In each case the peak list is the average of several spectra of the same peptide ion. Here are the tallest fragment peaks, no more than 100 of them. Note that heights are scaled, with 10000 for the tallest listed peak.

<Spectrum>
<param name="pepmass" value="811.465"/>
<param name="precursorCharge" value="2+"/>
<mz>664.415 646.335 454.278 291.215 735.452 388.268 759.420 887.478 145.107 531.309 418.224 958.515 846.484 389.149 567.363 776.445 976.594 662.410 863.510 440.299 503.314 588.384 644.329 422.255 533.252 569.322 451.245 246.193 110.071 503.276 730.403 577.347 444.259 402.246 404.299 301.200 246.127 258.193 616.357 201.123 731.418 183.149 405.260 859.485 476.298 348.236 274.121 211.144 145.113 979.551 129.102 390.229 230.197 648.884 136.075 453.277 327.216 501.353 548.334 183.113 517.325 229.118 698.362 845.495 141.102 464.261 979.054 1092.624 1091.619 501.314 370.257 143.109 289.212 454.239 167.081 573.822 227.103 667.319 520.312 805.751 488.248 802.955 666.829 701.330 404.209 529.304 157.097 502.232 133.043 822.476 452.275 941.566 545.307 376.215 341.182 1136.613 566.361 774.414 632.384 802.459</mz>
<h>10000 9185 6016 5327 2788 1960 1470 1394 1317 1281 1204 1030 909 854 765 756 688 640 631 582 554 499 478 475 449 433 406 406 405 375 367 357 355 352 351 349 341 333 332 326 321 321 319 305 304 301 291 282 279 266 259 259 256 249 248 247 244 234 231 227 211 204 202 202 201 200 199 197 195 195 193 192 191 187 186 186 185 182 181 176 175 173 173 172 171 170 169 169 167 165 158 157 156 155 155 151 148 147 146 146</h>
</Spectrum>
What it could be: {"[+144.1021]-IC[+57.0215]LDLQAPLYK[+144.1021]": 0.99}
Mods: an iTRAQ 4-plex tag on the N-terminus, carbamidomethylation on C2 and an iTRAQ 4-plex tag on K11; Monoisotopic mass: 1620.9153 Da; Matched intensity: 72%; Order taken from the database: none
Annotated peaks: 664.42: y4; 646.34: b4; 454.28: y2; 291.22: y1; 735.45: y5; 759.42: b5; 887.48: b6; 145.11: tag ion; 531.31: b3; 418.22: b2; 958.52: b7; 846.48: y6-NH3; 389.15: int(C[+57.0215]LD); 567.36: y3; 976.59: y7; 863.51: y6; 503.31: a3; 246.13: int(C[+57.0215]L-CO); 258.19: b1; 201.12: int(LD-CO); 731.42: a5; 183.15: int(PL-CO); 859.49: a6; 274.12: int(C[+57.0215]L); 211.14: int(PL); 390.23: a2; 230.20: a1; 136.08: Y immonium; 229.12: int(LD); 1092.62: y8 M+1; 1091.62: y8; 802.96: precursor-NH3^2; 502.23: int(C[+57.0215]LDL); 133.04: C(cam) immonium; 802.46: precursor-H2O^2

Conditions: organism=Plasmodium falciparum. Fragmentation technique: HCD.